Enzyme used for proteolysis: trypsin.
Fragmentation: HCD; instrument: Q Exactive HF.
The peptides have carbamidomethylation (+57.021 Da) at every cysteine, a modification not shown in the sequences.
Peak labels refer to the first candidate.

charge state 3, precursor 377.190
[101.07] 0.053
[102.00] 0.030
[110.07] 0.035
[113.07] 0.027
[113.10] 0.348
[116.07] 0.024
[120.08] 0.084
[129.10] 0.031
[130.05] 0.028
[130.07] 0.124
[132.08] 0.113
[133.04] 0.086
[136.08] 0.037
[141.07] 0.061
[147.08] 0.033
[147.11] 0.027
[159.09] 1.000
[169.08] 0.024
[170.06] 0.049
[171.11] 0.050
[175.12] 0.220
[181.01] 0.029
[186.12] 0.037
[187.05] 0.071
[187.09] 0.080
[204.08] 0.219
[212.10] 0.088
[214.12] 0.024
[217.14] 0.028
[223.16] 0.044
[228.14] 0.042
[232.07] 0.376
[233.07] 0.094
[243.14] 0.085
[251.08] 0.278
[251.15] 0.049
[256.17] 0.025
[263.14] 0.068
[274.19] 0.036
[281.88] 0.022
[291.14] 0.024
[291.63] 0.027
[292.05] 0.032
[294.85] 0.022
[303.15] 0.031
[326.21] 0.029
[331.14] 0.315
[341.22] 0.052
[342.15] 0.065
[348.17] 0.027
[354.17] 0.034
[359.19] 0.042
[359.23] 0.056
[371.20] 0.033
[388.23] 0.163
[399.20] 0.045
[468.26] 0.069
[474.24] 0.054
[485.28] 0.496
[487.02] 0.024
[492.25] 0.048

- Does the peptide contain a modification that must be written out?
  No modifications to list.

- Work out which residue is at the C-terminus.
  It is arginine (R).

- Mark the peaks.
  [(175.12, "y1"), (274.19, "y2"), (388.23, "y3"), (485.28, "y4"), (243.14, "y4^2"), (232.07, "b2"), (331.14, "b3"), (371.20, "y3-NH3"), (468.26, "y4-NH3"), (133.04, "a1"), (204.08, "a2"), (303.15, "a3"), (171.11, "int(AV)"), (186.12, "int(NV-CO)"), (212.10, "int(PN)"), (214.12, "int(NV)"), (228.14, "int(VQ)"), (101.07, "immonium Q"), (159.09, "immonium W")]

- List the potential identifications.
  CAVQWPNVR 99%

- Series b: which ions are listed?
  b2 and b3.

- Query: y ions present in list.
  y1, y2, y3 and y4.